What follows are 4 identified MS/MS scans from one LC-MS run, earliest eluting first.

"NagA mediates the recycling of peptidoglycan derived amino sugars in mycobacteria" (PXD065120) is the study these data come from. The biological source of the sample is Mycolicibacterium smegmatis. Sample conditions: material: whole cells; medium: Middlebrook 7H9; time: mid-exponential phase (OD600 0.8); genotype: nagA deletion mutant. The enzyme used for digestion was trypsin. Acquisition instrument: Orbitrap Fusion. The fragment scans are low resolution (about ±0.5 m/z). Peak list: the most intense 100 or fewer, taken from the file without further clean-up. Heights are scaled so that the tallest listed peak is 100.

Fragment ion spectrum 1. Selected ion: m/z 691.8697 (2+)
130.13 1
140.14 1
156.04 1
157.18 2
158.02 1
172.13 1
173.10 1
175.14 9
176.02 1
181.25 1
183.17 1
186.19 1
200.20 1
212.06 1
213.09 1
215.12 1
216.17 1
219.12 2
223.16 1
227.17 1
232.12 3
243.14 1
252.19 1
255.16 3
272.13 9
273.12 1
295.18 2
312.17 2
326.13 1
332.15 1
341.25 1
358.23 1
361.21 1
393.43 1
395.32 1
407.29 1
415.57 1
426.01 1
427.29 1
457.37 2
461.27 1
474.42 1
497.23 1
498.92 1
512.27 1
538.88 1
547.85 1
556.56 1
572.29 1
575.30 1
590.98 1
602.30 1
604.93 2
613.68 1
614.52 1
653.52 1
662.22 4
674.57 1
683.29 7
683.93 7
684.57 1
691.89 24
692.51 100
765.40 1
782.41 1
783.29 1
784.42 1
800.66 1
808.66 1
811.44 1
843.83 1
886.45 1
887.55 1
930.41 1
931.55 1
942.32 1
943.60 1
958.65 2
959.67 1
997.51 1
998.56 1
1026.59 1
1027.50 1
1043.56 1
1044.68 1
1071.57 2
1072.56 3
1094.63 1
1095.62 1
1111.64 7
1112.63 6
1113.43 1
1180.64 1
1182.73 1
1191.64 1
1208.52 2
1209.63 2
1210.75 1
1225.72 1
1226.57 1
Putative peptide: RDPQSNLFLHR
Reliability: almost certain
Bonds covered: 6 of 10 | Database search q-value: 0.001 | From protein: Glutamate--tRNA ligase (gltX, A0QUY7) | Measured neutral mass: 1381.725 Da
Fragment matches: 175.14 = y1, 312.17 = y2, 572.29 = y4, 886.45 = y7, 1111.64 = y9, 556.56 = y9 2+, 1226.57 = y10, 272.13 = b2, 497.23 = b4, 811.44 = b7, 1071.57 = b9, 157.18 = y1-H2O, 295.18 = y2-NH3, 407.29 = y3-H2O, 782.41 = y6-NH3, 997.51 = y8-NH3, 1094.63 = y9-NH3, 1209.63 = y10-NH3, 255.16 = b2-NH3, 1191.64 = b10-NH3, 341.25 = a3, 1043.56 = a9, 1180.64 = a10, 683.29 = p-H2O 2+, 1112.63 = y9 isotope, 1210.75 = y10-NH3 isotope

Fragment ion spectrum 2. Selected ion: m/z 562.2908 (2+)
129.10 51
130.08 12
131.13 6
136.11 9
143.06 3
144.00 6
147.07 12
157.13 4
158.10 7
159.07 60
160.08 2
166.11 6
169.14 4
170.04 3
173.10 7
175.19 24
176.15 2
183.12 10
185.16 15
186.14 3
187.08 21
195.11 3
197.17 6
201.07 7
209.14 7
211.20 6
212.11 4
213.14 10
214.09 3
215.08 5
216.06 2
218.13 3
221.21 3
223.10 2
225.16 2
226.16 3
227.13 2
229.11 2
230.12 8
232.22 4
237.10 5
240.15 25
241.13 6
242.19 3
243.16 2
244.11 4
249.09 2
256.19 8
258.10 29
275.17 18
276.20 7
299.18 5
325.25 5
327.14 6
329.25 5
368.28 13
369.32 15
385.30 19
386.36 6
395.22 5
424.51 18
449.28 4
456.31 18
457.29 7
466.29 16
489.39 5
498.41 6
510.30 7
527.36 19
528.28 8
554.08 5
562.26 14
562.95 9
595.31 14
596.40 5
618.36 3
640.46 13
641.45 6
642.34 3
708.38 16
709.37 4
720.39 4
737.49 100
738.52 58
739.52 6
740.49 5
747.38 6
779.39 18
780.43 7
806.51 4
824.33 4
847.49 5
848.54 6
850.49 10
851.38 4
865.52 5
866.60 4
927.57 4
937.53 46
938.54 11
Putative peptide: SVSAALEAGYR
Reliability: almost certain
Bonds covered: 8 of 10 | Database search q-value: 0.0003 | From protein: Aldo-keto reductase MSMEG_2407/MSMEI_2346 (MSMEG_2407, A0QV09) | Measured neutral mass: 1122.567 Da
Fragment matches: 175.19 = y1, 395.22 = y3, 466.29 = y4, 595.31 = y5, 708.38 = y6, 779.39 = y7, 850.49 = y8, 937.53 = y9, 187.08 = b2, 157.13 = y1-H2O, 158.10 = y1-NH3, 449.28 = y4-NH3, 169.14 = b2-H2O, 256.19 = b3-H2O, 327.14 = b4-H2O, 159.07 = a2, 136.11 = imm. Y, 596.40 = y5 isotope, 709.37 = y6 isotope, 780.43 = y7 isotope, 851.38 = y8 isotope, 938.54 = y9 isotope

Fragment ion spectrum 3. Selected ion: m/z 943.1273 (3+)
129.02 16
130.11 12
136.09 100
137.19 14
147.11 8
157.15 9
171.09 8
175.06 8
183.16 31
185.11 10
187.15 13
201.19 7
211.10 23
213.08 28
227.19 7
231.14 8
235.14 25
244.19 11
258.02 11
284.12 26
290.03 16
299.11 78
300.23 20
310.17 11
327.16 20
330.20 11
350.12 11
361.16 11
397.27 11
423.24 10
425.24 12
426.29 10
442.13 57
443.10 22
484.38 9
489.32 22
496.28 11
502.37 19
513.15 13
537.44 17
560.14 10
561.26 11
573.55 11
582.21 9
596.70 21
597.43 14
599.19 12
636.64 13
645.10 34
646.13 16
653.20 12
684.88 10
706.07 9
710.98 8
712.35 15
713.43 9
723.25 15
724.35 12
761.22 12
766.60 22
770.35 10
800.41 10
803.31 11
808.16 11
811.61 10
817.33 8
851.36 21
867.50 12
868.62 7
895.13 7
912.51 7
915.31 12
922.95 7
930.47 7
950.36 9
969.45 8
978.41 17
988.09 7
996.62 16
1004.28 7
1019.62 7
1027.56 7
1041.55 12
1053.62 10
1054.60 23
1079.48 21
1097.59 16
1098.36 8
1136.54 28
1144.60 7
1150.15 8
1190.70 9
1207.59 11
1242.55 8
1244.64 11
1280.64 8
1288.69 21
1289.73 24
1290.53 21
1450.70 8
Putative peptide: YYDAPIVSSDIVTDPHSSLYDAGLTK
Reliability: almost certain
Bonds covered: 10 of 25 | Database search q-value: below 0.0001 | From protein: Glyceraldehyde-3-phosphate dehydrogenase (gapA, A0QWW2) | Measured neutral mass: 2826.360 Da
Fragment matches: 147.11 = y1, 361.16 = y3, 489.32 = y5, 484.38 = y9 2+, 1054.60 = y10, 1288.69 = y12, 645.10 = y12 2+, 327.16 = b2, 442.13 = b3, 513.15 = b4, 996.62 = b9, 770.35 = b14 2+, 231.14 = y2-NH3, 299.11 = a2, 136.09 = imm. Y, 443.10 = b3 isotope

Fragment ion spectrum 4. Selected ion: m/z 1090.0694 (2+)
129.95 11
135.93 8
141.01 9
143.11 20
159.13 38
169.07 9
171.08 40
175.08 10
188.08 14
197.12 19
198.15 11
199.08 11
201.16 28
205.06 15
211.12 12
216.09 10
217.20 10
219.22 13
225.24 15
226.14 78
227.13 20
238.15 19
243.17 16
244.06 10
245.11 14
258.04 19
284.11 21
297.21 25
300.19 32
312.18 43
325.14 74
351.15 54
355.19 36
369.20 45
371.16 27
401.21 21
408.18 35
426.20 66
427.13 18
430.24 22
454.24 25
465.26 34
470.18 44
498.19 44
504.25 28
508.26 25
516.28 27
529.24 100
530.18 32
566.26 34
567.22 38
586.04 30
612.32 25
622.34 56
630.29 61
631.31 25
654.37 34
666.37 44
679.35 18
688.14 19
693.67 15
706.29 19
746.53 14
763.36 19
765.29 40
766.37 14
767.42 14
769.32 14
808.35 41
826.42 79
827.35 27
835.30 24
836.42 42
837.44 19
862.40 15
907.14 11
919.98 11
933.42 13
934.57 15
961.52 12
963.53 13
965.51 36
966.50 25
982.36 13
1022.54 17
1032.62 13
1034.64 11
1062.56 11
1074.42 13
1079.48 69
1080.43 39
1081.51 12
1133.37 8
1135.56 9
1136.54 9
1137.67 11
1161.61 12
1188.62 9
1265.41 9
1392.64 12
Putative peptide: GM[Oxidation]PQVTPVPVDPSAVVAELGLS
Reliability: highly likely
Bonds covered: 9 of 21 | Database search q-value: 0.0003 | From protein: Threonine synthase (thrC, A0R220) | Measured neutral mass: 2178.124 Da
Fragment matches: 219.22 = y2, 205.06 = b2, 430.24 = b4, 529.24 = b5, 630.29 = b6, 826.42 = b8, 1022.54 = b10, 1137.67 = b11, 1392.64 = b14, 201.16 = y2-H2O, 258.04 = y3-H2O, 371.16 = y4-H2O, 284.11 = b3-H2O, 612.32 = b6-H2O, 808.35 = b8-H2O, 530.18 = b5 isotope, 631.31 = b6 isotope, 827.35 = b8 isotope